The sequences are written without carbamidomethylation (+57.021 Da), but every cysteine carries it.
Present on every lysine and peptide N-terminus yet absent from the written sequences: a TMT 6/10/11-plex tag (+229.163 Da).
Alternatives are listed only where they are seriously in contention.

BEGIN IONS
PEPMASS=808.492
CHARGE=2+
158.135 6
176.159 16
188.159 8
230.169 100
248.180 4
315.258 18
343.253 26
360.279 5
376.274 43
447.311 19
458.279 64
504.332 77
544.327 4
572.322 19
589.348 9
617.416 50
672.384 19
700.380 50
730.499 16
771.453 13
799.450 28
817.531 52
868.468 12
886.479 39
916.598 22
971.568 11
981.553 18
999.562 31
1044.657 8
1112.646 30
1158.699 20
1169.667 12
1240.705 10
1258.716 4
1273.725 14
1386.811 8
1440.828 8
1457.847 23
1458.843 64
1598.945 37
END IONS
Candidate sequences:
1. LDNQVSIIGAK (prob. 99%)
PTMs: only the fixed ones; Formula: C66[13C]8H128N16[15N]2O21; Explained intensity: 81%; Bond coverage: 10 of 10; Protein: Tropomodulin (NEMVEDRAFT_v1g102755, A7S397); Location: 283-293; Species: Nematostella vectensis; Precursor neutral mass: 1614.969 Da; Order not fixed by the main ion series: none
Assigned peaks: whole tag (230.17); a_1 (315.26); b_1 (343.25); y_1 (376.27); y_2 (447.31); b_2 (458.28); y_3 (504.33); a_3 (544.33); b_3 (572.32); y_4 (617.42); a_4 (672.38); b_4 (700.38); y_5 (730.50); a_5 (771.45); b_5 (799.45); y_6 (817.53); b_6-H2O (868.47); b_6 (886.48); y_7 (916.60); a_7 (971.57); b_7-H2O (981.55); b_7 (999.56); y_8 (1044.66); b_8 (1112.65); y_9 (1158.70); b_9 (1169.67); b_10 (1240.71); y_10 (1273.73)

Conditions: Organism of origin: Nematostella vectensis. Recorded for this sample: material: decellularized mesoglea (extracellular matrix). Proteolysis: trypsin. The instrument was Q Exactive.